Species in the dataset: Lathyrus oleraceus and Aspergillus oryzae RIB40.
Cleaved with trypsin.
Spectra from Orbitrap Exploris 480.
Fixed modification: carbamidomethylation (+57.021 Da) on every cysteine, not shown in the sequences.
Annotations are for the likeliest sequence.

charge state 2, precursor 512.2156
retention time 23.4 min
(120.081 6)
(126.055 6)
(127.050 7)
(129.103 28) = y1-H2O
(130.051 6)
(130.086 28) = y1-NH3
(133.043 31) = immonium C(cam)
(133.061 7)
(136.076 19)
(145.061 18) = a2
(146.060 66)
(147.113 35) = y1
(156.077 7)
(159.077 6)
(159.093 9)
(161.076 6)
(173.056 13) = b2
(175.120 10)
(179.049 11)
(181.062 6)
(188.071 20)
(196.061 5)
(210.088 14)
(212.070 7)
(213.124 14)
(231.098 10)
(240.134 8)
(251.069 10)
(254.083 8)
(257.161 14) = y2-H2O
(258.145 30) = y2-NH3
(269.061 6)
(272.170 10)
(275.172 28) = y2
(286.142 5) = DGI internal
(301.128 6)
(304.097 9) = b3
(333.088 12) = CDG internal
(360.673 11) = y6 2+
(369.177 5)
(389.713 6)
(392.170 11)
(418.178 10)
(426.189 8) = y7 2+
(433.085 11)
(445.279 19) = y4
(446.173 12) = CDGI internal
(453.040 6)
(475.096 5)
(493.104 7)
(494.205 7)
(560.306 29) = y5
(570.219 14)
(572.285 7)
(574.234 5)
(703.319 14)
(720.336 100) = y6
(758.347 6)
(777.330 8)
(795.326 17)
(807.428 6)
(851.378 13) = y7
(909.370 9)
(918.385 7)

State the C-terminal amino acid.
Lysine, i.e. K.

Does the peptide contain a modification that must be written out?
None.

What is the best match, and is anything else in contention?
* DGMCDGIQK (very high, 99%)

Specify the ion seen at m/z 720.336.
The peak at m/z 720.336 belongs to y6, i.e. the last 6 residues (CDGIQK), charge 1+.